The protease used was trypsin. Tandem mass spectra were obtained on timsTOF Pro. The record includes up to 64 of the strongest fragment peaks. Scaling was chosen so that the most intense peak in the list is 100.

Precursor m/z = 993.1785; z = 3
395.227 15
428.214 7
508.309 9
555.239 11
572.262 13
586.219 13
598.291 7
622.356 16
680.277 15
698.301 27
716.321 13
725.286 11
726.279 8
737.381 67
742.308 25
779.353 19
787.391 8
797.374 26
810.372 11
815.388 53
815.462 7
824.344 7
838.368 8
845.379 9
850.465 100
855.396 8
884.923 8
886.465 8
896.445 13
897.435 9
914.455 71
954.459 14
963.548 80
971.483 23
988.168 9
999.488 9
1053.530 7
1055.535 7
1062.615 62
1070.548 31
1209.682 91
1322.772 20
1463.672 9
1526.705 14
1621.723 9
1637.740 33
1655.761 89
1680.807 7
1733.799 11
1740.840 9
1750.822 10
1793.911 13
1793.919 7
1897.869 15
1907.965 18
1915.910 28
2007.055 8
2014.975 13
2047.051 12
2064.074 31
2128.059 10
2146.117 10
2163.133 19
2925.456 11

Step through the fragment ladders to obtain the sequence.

Precursor: m/z 993.1785; charge: 3+; neutral mass: 2976.514 Da.

y ions read from the C-terminal end; the starting point is water plus a proton (19.018):
y ion 395.227: +376.209 = a gap, not read here
y ion 508.309: +113.082 = L/I
y ion 622.356: +114.047 = N
y ion 737.381: +115.025 = D
y ion 850.465: +113.084 = L/I
y ion 963.548: +113.083 = L/I
y ion 1062.615: +99.067 = V
y ion 1209.682: +147.067 = F
y ion 1322.772: +113.090 = L/I
y ion 2007.055: +684.283 = a gap, not read here
y ion 2064.074: +57.019 = G
y ion 2163.133: +99.059 = V
Delta mass, final y ion to intact peptide (MH+): 814.39 = a gap, not read here

Reading from the N-terminal end, the b series starts at a proton (1.007):
b ion 428.214: +427.207 = a gap, not read here
b ion 572.262: +144.048 = a mass that would fit G + S
b ion 716.321: +144.059 = a mass that would fit G + S
b ion 815.388: +99.067 = V
b ion 914.455: +99.067 = V
b ion 971.483: +57.028 = G
b ion 1070.548: +99.065 = V
b ion 1526.705: +456.157 = a gap, not read here
b ion 1655.761: +129.056 = E
b ion 1915.910: +260.149 = a mass that would fit F + L/I
b ion 2014.975: +99.065 = V
b ion 2128.059: +113.084 = L/I

These singly charged ions give only part of the sequence: <427.207><144.048><144.059>VVGV<456.157>ELFVLLDNL<376.209>. Read L as L or I.

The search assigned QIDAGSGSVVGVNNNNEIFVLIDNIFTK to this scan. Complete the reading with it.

427.207 = QIDA (calculated 427.207)
144.048 = GS (calculated 144.053)
144.059 = GS (calculated 144.053)
456.157 = NNNN (calculated 456.172)
376.209 = FTK (calculated 376.211)
Whole peptide: calculated 2976.519 Da, measured 2976.514.

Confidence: 99%
Fragment ions:
395.227: y3
428.214: b4
508.309: y4
555.239: b6-NH3
572.262: b6
622.356: y5
698.301: b8-H2O
716.321: b8
737.381: y6
787.391: a9
797.374: b9-H2O
815.388: b9
850.465: y7
886.465: a10
896.445: b10-H2O
897.435: b10-NH3
914.455: b10
954.459: b11-NH3
963.548: y8
971.483: b11
1053.530: b12-NH3
1062.615: y9
1070.548: b12
1209.682: y10
1322.772: y11
1526.705: b16
1637.740: b17-H2O
1655.761: b17
1750.822: b18-H2O
1793.919: y15
1907.965: y16
1915.910: b19
2007.055: y17
2014.975: b20
2047.051: y18-NH3
2064.074: y18
2128.059: b21
2146.117: y19-NH3
2163.133: y19